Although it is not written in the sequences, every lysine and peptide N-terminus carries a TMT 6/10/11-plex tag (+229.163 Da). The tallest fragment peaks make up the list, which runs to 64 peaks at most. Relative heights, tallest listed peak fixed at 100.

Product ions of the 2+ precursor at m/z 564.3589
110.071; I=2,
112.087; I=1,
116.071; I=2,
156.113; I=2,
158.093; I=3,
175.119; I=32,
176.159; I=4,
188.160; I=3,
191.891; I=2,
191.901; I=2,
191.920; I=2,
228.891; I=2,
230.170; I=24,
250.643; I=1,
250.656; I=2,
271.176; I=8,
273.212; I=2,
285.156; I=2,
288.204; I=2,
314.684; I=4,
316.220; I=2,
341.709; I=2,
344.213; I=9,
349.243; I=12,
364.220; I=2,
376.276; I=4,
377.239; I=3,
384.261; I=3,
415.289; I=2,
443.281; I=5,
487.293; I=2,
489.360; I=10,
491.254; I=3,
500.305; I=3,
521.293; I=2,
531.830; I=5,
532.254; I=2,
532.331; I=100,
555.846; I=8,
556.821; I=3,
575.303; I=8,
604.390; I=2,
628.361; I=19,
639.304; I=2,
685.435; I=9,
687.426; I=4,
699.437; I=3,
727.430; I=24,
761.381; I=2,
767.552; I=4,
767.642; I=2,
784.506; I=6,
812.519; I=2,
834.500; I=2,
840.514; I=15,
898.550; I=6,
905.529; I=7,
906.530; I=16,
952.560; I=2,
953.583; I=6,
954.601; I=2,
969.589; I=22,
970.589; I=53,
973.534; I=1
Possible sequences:
  NVGQVILR [0.99]
Modified residues: only the fixed ones
Calculated monoisotopic mass: 1126.7025 Da
Mass error: +0.6 ppm
Share of listed intensity explained: 36%
Backbone bonds with an ion: 7 of 7
Observed mass: 1126.703 Da
Interpreted peaks:
112.087  imm(R-NH3)
158.093  y_1-NH3
175.119  y_1
230.170  intact tag
271.176  y_2-NH3
285.156  VGQ internal
288.204  y_2
316.220  a_1
344.213  b_1
384.261  y_3-NH3
415.289  a_2
443.281  b_2
500.305  b_3
555.846  parent-NH3^2
628.361  b_4
685.435  y_6
699.437  a_5
727.430  b_5
784.506  y_7
812.519  a_6
840.514  b_6

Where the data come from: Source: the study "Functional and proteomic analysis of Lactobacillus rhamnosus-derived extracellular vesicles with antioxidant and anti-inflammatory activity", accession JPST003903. Species of origin: Lacticaseibacillus rhamnosus. Experimental condition: strain: BS-Pro-8 (KCTC 15876BP); material: bacterial vesicles (extracellular vesicles and cell-derived vesicles, pooled); method: TMT 6-plex, nano-LC C18, Orbitrap Exploris 480; tmt channels: extracellular vesicles and cell-derived vesicles. The proteins underwent trypsin digestion. The method of fragmentation was HCD.